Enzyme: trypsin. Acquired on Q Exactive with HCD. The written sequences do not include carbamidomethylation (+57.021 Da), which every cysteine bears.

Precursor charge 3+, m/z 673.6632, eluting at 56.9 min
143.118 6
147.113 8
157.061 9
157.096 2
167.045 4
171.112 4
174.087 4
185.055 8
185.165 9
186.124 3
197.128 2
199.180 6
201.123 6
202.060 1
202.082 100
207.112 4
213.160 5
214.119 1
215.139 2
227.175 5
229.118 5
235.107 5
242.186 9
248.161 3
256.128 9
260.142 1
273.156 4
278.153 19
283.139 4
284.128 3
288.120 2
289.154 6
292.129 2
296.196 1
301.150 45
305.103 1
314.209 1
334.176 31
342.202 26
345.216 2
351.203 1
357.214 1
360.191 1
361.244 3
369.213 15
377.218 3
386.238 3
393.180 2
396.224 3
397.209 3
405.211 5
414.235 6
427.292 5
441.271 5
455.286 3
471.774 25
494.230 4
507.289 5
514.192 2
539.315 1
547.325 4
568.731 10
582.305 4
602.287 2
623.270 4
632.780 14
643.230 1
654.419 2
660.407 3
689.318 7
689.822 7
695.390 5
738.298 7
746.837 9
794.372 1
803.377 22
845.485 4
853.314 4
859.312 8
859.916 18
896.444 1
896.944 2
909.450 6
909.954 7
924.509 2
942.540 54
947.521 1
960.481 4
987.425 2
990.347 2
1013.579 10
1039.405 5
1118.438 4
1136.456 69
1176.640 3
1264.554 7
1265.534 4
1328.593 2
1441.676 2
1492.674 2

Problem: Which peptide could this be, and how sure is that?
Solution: SNVILDIKPWDDETDMK (99%)

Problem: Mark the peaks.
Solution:
147.113 → y1
278.153 → y2
393.180 → y3
494.230 → y4
623.270 → y5
738.298 → y6
1039.405 → y8
1136.456 → y9
568.731 → y9 2+
1264.554 → y10
632.780 → y10 2+
689.318 → y11 2+
1492.674 → y12
746.837 → y12 2+
803.377 → y13 2+
859.916 → y14 2+
909.450 → y15 2+
202.082 → b2
301.150 → b3
414.235 → b4
260.142 → y2-H2O
1118.438 → y9-H2O
794.372 → y13-H2O 2+
185.055 → b2-NH3
283.139 → b3-H2O
396.224 → b4-H2O
397.209 → b4-NH3
174.087 → a2
273.156 → a3
386.238 → a4
185.165 → int(VI-CO)
186.124 → int(NV-CO)
199.180 → int(IL-CO)
201.123 → int(LD-CO)
213.160 → int(VI)
214.119 → int(NV)
227.175 → int(IL)
229.118 → int(LD)
242.186 → int(IK)
342.202 → int(ILD)
357.214 → int(DIK)
441.271 → int(VILD)
455.286 → int(ILDI)
514.192 → int(PWDD)
689.822 → y11 2+ M+1
909.954 → y15 2+ M+1
Further peaks fit a co-eluting peptide: GLYAPGQLWLTK [z=2] - b2 171.112, y2 248.161, b3 334.176, y3 361.244, b4 405.211, y4 547.325, y5 660.407, y7 845.485, y8 942.540, y9 1013.579, y10 1176.640